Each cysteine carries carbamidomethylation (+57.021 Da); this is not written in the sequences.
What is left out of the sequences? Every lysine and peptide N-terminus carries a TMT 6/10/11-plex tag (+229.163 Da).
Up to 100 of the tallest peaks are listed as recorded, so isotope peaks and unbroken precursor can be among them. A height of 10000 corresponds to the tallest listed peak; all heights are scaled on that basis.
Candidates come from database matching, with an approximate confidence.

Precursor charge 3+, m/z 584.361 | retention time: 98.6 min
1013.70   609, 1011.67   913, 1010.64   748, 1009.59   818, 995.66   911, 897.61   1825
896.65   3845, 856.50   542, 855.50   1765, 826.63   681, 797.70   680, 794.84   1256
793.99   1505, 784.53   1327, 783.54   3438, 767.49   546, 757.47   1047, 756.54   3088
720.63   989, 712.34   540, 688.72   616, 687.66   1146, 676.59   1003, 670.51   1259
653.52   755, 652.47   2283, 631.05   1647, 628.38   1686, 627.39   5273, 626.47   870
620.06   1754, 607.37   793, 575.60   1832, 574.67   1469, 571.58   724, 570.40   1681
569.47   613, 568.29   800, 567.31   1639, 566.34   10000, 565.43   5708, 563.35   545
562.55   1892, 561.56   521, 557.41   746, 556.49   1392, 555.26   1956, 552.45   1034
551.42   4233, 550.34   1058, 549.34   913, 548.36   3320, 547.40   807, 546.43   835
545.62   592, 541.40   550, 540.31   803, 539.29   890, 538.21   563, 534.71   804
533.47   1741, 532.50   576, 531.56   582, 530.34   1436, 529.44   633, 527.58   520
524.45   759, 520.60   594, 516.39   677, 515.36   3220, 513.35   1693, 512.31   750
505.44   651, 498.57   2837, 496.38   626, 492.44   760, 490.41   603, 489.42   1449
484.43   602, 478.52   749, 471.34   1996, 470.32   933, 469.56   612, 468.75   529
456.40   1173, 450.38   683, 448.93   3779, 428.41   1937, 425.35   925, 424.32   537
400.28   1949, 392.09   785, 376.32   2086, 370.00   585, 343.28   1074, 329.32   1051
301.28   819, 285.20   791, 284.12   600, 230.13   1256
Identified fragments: {"376.32": "y1 +K", "513.35": "y2 +H", "670.51": "b4", "620.06": "b9++", "496.38": "y2-NH3", "539.29": "b3-H2O", "652.47": "b4-H2O", "529.44": "a3", "653.52": "b4-H2O isotope"}
Rank 1: NNVLARVLEHK, 95%
Modifications: only the fixed ones; Formula: C72[13C]8H137N21[15N]2O20; Share of listed intensity explained: 9%; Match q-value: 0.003; Source protein: Photosystem I P700 chlorophyll a apoprotein A2 (psaB, Q31LJ1); Taxon: Synechococcus elongatus; Order not shown by the fragments: N1-L4, A5-E9

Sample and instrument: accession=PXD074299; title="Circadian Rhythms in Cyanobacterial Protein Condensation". Sample from Synechococcus elongatus PCC 7942 = FACHB-805. The study asks how the circadian clock controls glycogen metabolism in the cyanobacterium Synechococcus elongatus PCC 7942, focusing on rhythmic condensation of glycogen synthase GlgA. Cells collected at dawn and dusk were separated into insoluble pellet and soluble supernatant fractions, and their proteomes were compared by TMT-labelled quantitative proteomics. Sample conditions: strain: PCC 7942; time: dusk; extract: insoluble pellet fraction. The peptides come from proteins digested with trypsin. Mass spectrometer: Orbitrap Fusion Lumos. Fragmentation method: CID. Expect fragment mass errors of up to 0.5 m/z.